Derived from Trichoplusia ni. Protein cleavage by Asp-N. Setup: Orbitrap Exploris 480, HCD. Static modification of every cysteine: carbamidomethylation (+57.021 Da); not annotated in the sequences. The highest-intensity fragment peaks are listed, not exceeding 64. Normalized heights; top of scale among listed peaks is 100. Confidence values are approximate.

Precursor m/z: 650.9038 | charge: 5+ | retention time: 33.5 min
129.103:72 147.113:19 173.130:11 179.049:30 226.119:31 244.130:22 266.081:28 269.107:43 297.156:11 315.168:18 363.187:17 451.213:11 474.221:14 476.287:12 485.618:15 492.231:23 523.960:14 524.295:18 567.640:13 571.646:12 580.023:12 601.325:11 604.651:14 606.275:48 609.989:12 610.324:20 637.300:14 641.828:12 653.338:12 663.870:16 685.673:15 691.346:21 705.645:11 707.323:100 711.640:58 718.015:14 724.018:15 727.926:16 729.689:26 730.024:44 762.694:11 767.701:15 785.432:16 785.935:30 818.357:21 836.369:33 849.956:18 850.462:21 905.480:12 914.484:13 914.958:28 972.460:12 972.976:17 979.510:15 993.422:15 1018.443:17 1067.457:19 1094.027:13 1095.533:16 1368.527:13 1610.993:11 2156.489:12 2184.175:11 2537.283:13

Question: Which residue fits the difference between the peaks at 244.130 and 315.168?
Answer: They sit 71.038 apart, and that matches alanine (A) (residue mass 71.037).

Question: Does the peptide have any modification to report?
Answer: No, none.

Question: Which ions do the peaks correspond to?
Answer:
y1-H2O 129.103
y1 147.113
b2-H2O 226.119
b2 244.130
b3-H2O 297.156
b3 315.168
y3 363.187
y4-H2O 474.221
b9-H2O^2 476.287
b13^3 485.618
y4 492.231
b14^3 523.960
b14^3 isotope 524.295
y5 606.275
b16^3 609.989
b16^3 isotope 610.324
b18^3 691.346
y6 707.323
b13^2 727.926
b19^3 729.689
b19^3 isotope 730.024
b20^3 767.701
b14^2 785.432
y7-H2O 818.357
y7 836.369
b15^2 849.956
b15^2 isotope 850.462
b16-H2O^2 905.480
b16^2 914.484
b19^2 1094.027

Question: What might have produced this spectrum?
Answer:
1. DKAVASKIRKEEVDEEEDDNNETNESEK: 99%

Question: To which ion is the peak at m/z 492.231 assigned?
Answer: m/z 492.231 is identified as y4, representing the last 4 residues (ESEK), charge 1+.

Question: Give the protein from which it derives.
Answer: RE1-silencing transcription factor-like isoform X4 (LOC113493546, A0A7E5VGK3), residues 844 to 871.